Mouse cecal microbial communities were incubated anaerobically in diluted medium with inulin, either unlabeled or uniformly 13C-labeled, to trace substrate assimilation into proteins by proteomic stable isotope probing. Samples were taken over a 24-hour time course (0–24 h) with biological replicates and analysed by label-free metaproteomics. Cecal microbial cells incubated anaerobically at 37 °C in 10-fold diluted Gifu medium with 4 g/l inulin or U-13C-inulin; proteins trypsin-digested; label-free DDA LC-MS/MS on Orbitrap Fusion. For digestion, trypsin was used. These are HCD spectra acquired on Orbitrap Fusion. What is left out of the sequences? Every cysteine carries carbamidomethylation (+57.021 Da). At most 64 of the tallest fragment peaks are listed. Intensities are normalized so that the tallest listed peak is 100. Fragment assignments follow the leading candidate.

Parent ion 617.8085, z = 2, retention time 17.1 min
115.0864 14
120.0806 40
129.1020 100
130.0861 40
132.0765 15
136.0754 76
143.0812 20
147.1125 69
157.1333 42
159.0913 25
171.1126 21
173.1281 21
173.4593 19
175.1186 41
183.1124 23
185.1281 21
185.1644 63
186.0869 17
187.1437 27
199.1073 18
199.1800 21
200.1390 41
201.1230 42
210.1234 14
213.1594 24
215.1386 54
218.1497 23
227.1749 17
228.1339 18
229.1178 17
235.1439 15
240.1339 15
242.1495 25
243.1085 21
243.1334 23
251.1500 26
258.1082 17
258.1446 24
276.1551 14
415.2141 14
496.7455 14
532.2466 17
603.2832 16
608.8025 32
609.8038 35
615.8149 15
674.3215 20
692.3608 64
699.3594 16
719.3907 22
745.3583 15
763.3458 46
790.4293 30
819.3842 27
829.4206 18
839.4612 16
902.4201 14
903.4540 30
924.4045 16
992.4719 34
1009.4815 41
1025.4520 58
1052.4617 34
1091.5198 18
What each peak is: 147.1125 is y1, 218.1497 is y2, 692.3608 is y6, 829.4206 is y7, 415.2141 is y7++, 496.7455 is y8++, 243.1334 is b2, 129.1020 is y1-H2O, 130.0861 is y1-NH3, 200.1390 is y2-H2O, 201.1230 is y2-NH3, 215.1386 is a2, 608.8025 is precursor-H2O++, 136.0754 is imm. Y
Interpretation: EIYHPDYVAK
Match confidence: secure, 99%
Mods: none
Molecular formula: C58H83N13O17
Theoretical neutral mass: 1233.6030 Da
Precursor error: -0.4 ppm
Bonds covered: 5 of 9
Observed mass: 1233.602 Da